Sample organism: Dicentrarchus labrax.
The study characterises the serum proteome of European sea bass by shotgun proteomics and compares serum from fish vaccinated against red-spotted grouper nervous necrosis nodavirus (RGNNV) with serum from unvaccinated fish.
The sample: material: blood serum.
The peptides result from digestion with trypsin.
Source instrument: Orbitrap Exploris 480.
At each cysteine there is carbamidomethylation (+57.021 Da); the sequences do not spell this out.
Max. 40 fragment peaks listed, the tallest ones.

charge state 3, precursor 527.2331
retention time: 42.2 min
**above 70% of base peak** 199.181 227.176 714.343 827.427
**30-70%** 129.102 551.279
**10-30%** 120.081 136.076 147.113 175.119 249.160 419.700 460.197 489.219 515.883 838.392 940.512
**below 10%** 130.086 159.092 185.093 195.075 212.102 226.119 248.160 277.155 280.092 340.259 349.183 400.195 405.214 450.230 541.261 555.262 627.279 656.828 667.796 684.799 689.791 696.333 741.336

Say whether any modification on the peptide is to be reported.
No modifications to list.

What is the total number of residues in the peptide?
Peptide length = 13 residues.

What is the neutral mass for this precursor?
With 1.00728 as the proton mass, (m/z − 1.00728) × 3 = 1578.677 Da.

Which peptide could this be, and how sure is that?
1) NPDGDDKPWCFTK	99%

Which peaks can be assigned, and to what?
y1 147.113, y2 248.160, y4 555.262, y5 741.336, y6 838.392, y6++ 419.700, y8++ 541.261, y10++ 627.279, y11++ 684.799, y12+++ 489.219, b2 212.102, y1-H2O 129.102, y1-NH3 130.086, b2-NH3 195.075, immonium F 120.081, immonium W 159.092